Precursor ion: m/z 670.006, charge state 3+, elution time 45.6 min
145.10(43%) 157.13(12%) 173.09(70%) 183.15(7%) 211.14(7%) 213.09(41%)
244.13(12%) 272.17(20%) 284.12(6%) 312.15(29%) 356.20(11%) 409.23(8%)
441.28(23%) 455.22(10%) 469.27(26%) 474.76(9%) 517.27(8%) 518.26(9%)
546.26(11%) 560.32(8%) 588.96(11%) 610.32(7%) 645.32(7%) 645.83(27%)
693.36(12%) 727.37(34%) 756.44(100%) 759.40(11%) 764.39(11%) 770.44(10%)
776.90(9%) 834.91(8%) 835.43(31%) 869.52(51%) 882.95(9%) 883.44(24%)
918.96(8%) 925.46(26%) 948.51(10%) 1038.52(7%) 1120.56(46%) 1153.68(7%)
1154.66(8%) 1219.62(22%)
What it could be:
  TAAPDVYAVGDIAAHFHPR (confident)
Formula: C91H134N26O26
Calculated monoisotopic mass: 2006.9963 Da
Explained intensity: 56%
Bond coverage: 13 of 18
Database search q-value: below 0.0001
Order not fixed by the main ion series: T1-A2, P4-D5, G10-D11, H15-F16, P18-R19
Annotated peaks: {"y2": 272.17, "y3": 409.23, "y5": 693.36, "y6": 764.39, "y7": 835.43, "y8": 948.51, "y8^2": 474.76, "y10": 1120.56, "y11": 1219.62, "y11^2": 610.32, "y12^2": 645.83, "y13^2": 727.37, "y14^2": 776.90, "y16^2": 882.95, "y16^3": 588.96, "b2": 173.09, "b3": 244.13, "a2": 145.10, "int PD": 213.09, "int APD": 284.12, "int PDV": 312.15, "int PDVYA": 546.26, "int PDVYAV": 645.32}
Probable second peptide in the scan: ALGGGILPVSAVAGR, 2+, precursor 669.40. Ions: b6 469.27, y6 560.32, y8 756.44, y9 869.52

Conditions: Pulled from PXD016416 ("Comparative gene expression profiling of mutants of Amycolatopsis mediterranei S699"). The sample analysed here came from Amycolatopsis mediterranei S699. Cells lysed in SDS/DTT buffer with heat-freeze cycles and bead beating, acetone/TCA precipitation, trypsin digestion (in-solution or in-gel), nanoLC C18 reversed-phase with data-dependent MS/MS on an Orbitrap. Sample details: material: cells. Digested with trypsin. The mass spectrometer used for acquisition was Q Exactive.